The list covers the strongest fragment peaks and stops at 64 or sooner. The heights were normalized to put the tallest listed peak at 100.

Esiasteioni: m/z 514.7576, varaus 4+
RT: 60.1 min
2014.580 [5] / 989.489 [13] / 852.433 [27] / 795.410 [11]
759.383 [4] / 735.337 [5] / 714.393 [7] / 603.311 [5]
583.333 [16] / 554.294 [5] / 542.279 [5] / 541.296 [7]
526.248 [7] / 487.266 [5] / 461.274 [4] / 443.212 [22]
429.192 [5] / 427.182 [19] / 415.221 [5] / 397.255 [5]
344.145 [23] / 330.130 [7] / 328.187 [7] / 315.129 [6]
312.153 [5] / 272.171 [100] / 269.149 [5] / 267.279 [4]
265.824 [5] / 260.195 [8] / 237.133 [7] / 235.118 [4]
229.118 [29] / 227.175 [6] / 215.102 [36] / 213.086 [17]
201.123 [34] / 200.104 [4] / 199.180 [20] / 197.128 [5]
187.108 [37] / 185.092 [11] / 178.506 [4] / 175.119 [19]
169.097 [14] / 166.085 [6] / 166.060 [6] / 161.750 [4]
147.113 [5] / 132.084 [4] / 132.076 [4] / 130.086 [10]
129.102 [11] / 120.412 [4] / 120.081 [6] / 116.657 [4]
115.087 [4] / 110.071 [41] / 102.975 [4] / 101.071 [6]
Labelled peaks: 147.113: y1 +K | 260.195: y2 +L | 397.255: y3 +H | 583.333: y4 +W | 795.410: y6 +PD | 852.433: y7 +G | 989.489: y8 +H | 215.102: b2 +VD | 328.187: b3 +I | 443.212: b4 +D | 542.279: b5 +V | 129.102: y1-H2O | 130.086: y1-NH3 | 187.108: a2 | 312.153: internal DVP | 330.130: internal DVD | 344.145: internal DID | 427.182: internal DVPD | 526.248: internal PDVDV | 110.071: immonium H
Leading candidate: VDIDVPDVDVHGPDWHLK, probability 0.99
Elemental formula: C93H138N24O29; Calculated mass: 2055.0062 Da; Share of listed intensity explained: 44%; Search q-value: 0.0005; Source protein: AHNAK nucleoprotein (Ahnak, E9Q616); Taxon: Mus musculus; Neutral mass: 2055.001 Da; Order not fixed by the main ion series: V1-D2, P6-V10, P13-D14

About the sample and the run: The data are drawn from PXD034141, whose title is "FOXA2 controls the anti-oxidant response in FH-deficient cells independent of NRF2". The sample was prepared from Mus musculus. Experimental condition: strain: Fh1fl/fl cell line; material: cells; genotype: wild type (Fh1 floxed); time: 48 hours culture; extract: RIME immunoprecipitation, on-bead tryptic digest. Digestion was done with trypsin. The measurements used Q Exactive HF as the mass spectrometer and HCD for fragmentation.